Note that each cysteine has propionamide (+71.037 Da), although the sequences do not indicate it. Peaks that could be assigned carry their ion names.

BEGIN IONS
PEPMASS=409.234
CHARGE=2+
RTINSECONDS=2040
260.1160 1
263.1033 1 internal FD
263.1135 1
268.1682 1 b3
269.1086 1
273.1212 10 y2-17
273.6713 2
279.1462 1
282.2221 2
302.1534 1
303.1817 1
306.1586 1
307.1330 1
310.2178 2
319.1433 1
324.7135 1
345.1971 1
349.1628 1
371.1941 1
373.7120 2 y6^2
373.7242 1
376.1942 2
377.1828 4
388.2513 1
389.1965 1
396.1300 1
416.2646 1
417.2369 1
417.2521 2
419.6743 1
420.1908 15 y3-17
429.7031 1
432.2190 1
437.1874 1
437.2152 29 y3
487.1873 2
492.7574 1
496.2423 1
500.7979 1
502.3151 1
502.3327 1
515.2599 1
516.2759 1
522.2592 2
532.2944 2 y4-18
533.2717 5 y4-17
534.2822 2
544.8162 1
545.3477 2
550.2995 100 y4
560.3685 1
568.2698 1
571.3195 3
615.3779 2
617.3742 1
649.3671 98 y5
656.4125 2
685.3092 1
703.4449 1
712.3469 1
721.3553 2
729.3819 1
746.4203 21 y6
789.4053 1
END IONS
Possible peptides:
  APVIFDR [probable]
Elemental formula: C38H60N10O10
Explained intensity: 79%
Taxon: Homo sapiens
Specificity: one end was not made by the enzyme
Order not shown by the fragments: F5-R7

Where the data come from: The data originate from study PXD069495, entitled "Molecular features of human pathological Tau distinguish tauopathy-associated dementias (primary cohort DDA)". Species sampled: Homo sapiens. Conditions of this sample: material: cerebral cortex; clinical group: Alzheimer disease; extract: sarkosyl-insoluble fraction. The peptides result from digestion with trypsin. Analysis was carried out on timsTOF Pro.